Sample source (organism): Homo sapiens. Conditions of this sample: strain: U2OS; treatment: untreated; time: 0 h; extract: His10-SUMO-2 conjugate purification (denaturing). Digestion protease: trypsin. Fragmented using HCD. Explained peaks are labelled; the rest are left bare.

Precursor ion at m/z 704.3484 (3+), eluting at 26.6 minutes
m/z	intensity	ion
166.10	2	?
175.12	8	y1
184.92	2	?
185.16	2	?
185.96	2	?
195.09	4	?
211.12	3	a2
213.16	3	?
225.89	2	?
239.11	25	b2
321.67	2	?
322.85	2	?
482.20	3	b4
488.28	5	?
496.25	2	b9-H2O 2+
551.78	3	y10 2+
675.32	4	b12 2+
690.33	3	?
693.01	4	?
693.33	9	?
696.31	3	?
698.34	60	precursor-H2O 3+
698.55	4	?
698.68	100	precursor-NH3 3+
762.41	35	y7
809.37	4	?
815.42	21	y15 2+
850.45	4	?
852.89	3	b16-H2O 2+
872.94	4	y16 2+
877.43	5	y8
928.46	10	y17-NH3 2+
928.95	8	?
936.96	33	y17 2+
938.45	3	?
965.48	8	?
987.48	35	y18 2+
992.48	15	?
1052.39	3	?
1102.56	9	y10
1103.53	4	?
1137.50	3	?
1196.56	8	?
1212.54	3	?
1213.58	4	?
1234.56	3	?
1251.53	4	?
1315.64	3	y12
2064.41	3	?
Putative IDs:
- HTQDSARVNPQDGTNTLTR - confident
Mass error: +3.9 ppm
Bonds covered: 9 of 18
Source protein: Histone-lysine N-methyltransferase EHMT1 (EHMT1, Q9H9B1)
Organism: Homo sapiens
Measured neutral mass: 2110.023 Da